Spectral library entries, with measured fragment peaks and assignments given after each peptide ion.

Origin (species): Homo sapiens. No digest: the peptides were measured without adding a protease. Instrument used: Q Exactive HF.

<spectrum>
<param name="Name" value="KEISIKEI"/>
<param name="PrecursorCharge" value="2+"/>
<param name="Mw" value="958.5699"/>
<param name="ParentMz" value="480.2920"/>
<mass_to_charge>115.087 120.081 122.081 129.102 132.102 136.076 143.118 173.129 178.151 195.113 197.129 200.140 201.124 213.124 226.156 240.135 241.119 242.187 243.134 257.198 258.145 353.219 354.251 371.230 389.241 397.227 405.741 425.240 425.288 430.206 457.792 458.262 476.884 496.325 516.008 543.289 543.352 546.993 553.336 554.940 556.161 571.347 573.801 589.357 598.323 629.352 657.431 658.299 686.386 699.443 700.390 702.442 715.323 771.349 810.475 811.458 813.477 828.486 829.365 830.349 831.486 846.497 942.553 959.580</mass_to_charge>
<ab>1.7 2.2 2.1 67.4 3.8 1.9 3.1 3.4 6.5 2.9 3.7 3.2 2.6 1.9 8.6 8.2 2.6 2.5 14.3 2.5 4.0 1.7 2.8 3.7 7.3 1.9 3.8 2.1 2.3 1.8 1.8 4.6 2.2 2.8 1.8 2.5 2.7 2.8 4.5 1.7 2.3 17.5 2.9 7.2 2.2 2.0 2.0 4.4 1.8 10.9 5.2 12.0 2.4 2.0 3.2 7.2 3.6 26.2 4.1 6.0 14.0 15.0 18.4 100.0</ab>
<assignment>"" "" "" "" "y1" "" "" "" "" "" "" "" "" "" "" "b2-H2O" "b2-NH3" "" "y2-H2O" "" "b2" "b3-H2O" "" "b3" "y3" "" "b7-H2O++" "" "" "" "" "b4" "" "" "" "" "a5" "" "b5-H2O" "" "" "b5" "" "y5" "" "" "" "" "" "b6" "" "y6" "" "" "b7-H2O" "b7-NH3" "y7-H2O" "b7" "" "" "y7" "" "" "parent"</assignment>
</spectrum>
How sure: high, 99%